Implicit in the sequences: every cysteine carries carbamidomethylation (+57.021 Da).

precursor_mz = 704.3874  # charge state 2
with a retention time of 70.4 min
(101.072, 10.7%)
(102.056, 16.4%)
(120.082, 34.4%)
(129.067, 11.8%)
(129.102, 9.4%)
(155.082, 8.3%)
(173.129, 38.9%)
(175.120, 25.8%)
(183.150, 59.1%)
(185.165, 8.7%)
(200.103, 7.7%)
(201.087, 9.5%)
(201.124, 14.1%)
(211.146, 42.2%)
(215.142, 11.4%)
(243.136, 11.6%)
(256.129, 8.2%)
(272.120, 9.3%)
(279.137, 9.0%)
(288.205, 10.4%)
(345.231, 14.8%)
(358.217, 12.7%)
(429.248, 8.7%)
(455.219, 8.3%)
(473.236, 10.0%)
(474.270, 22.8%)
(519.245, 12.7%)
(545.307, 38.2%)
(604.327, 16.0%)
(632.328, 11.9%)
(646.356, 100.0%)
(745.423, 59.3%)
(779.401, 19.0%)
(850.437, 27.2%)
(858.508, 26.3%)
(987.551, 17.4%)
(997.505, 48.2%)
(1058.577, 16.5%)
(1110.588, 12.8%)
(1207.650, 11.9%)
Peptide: SLPLFAFLNEEK 99%
Modified residues: none
Matched intensity: 34%
Bond coverage: 7 of 11
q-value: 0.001
From protein: Myotubularin (MTM1, Q13496)
Position in protein: 147-158
Neutral mass: 1406.760 Da
Cleavage: one end was not made by the enzyme
Stretches of unproven order: S1-L2, N9-K12
Annotated peaks:
y4 519.245
y5 632.328
y6 779.401
y7 850.437
y8 997.505
y9 1110.588
y10 1207.650
y10++ 604.327
b2 201.124
y1-H2O 129.102
a2 173.129
internal-PLF 358.217
immonium E 102.056
immonium F 120.082

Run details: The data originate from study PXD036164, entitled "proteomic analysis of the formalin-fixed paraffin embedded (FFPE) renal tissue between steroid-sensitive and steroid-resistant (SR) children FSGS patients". The origin of the sample is Homo sapiens. Experimental condition: material: kidney biopsy, formalin-fixed paraffin-embedded; clinical group: focal segmental glomerulosclerosis (children). The sample was digested using trypsin. Peptides were fragmented with HCD and the spectra were recorded on Q Exactive HF.